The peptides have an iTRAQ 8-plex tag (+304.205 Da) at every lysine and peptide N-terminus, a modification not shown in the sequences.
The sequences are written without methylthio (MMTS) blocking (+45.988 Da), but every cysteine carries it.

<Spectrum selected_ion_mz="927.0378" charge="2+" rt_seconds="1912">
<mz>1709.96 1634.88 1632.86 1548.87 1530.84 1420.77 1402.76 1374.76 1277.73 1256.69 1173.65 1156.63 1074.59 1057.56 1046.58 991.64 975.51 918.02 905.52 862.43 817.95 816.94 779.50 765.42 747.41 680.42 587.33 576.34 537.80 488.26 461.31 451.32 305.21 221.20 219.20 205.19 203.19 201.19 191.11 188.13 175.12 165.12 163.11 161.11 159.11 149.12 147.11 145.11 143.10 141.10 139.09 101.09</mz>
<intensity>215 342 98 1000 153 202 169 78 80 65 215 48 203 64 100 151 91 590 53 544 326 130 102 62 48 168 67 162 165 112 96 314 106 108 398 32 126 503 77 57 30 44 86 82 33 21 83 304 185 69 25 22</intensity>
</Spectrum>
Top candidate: RDGNDLVVTQK
Confidence in the match: firm
Close rivals: none close
Modified residues: only the fixed ones | Formula: C65[13C]14H137N23[15N]2O25 | Calculated mass: 1852.0628 Da | Error: -0.9 ppm | Explained intensity: 43% | Backbone bonds with an ion: 8 of 10 | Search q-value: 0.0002 | Observed mass: 1852.061 Da | Order taken from the database: G3-N4, T9-Q10
Annotated peaks: tag ion 305.21 | y1 451.32 | b1 461.31 | b6²⁺ 488.26 | b7²⁺ 537.80 | b2 576.34 | b8²⁺ 587.33 | y3 680.42 | b4 747.41 | y4 779.50 | b5 862.43 | precursor-H2O²⁺ 918.02 | b6 975.51 | y6 991.64 | a7 1046.58 | b7-NH3 1057.56 | b7 1074.59 | b8-NH3 1156.63 | b8 1173.65 | b9-H2O 1256.69 | y9 1277.73 | y10-H2O 1374.76 | b10 1402.76

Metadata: The study covers Lupinus albus and Lupinus mutabilis. Experimental condition: material: embryonic axes; time: 96 h in vitro culture; medium: Heller medium. Cleaved with trypsin. Data were collected on Q Exactive.